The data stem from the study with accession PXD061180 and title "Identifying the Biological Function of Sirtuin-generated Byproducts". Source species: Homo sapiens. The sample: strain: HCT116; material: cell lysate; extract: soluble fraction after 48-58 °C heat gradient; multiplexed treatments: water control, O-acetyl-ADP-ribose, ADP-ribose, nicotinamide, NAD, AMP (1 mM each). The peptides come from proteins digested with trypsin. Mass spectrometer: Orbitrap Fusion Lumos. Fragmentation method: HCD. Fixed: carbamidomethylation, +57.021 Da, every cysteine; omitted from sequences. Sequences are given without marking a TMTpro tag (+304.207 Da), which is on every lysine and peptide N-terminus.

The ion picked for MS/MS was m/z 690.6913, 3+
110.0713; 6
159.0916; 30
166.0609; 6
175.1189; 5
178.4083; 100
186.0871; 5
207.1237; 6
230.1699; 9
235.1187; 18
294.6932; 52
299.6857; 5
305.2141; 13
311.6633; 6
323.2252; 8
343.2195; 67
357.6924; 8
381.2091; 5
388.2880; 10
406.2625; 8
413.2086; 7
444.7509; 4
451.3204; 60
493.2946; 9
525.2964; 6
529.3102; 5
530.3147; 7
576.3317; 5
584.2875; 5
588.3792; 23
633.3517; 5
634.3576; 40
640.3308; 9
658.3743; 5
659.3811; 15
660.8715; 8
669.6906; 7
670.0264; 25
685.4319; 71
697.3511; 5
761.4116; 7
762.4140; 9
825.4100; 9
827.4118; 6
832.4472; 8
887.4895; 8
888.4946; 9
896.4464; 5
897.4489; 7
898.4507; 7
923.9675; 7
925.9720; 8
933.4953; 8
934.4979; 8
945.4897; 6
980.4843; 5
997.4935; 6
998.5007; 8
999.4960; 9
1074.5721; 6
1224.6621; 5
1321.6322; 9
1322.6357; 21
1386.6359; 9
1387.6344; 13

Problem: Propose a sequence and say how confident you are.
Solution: TSM(+15.99)GQATWSDPHK
Confidence: 99%
Alternative assignments: none

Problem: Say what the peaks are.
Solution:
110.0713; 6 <H immonium>
159.0916; 30 <W immonium>
166.0609; 6 <?>
175.1189; 5 <?>
178.4083; 100 <?>
186.0871; 5 <internal GQ>
207.1237; 6 <internal PH-CO>
230.1699; 9 <?>
235.1187; 18 <internal PH>
294.6932; 52 <y2 2+>
299.6857; 5 <?>
305.2141; 13 <tag ion>
311.6633; 6 <?>
323.2252; 8 <?>
343.2195; 67 <y3 2+>
357.6924; 8 <?>
381.2091; 5 <?>
388.2880; 10 <?>
406.2625; 8 <b1>
413.2086; 7 <?>
444.7509; 4 <?>
451.3204; 60 <y1>
493.2946; 9 <b2>
525.2964; 6 <?>
529.3102; 5 <?>
530.3147; 7 <?>
576.3317; 5 <b3-CH4SO>
584.2875; 5 <?>
588.3792; 23 <y2>
633.3517; 5 <b4-CH4SO>
634.3576; 40 <?>
640.3308; 9 <b3>
658.3743; 5 <?>
659.3811; 15 <?>
660.8715; 8 <?>
669.6906; 7 <?>
670.0264; 25 <?>
685.4319; 71 <y3>
697.3511; 5 <b4>
761.4116; 7 <b5-CH4SO>
762.4140; 9 <?>
825.4100; 9 <b5>
827.4118; 6 <?>
832.4472; 8 <b6-CH4SO>
887.4895; 8 <y5>
888.4946; 9 <y5 iso1>
896.4464; 5 <b6>
897.4489; 7 <?>
898.4507; 7 <?>
923.9675; 7 <?>
925.9720; 8 <?>
933.4953; 8 <b7-CH4SO>
934.4979; 8 <b7-CH4SO iso1>
945.4897; 6 <?>
980.4843; 5 <?>
997.4935; 6 <b7>
998.5007; 8 <b7 iso1>
999.4960; 9 <b7 iso2>
1074.5721; 6 <?>
1224.6621; 5 <?>
1321.6322; 9 <b10-CH4SO>
1322.6357; 21 <?>
1386.6359; 9 <?>
1387.6344; 13 <?>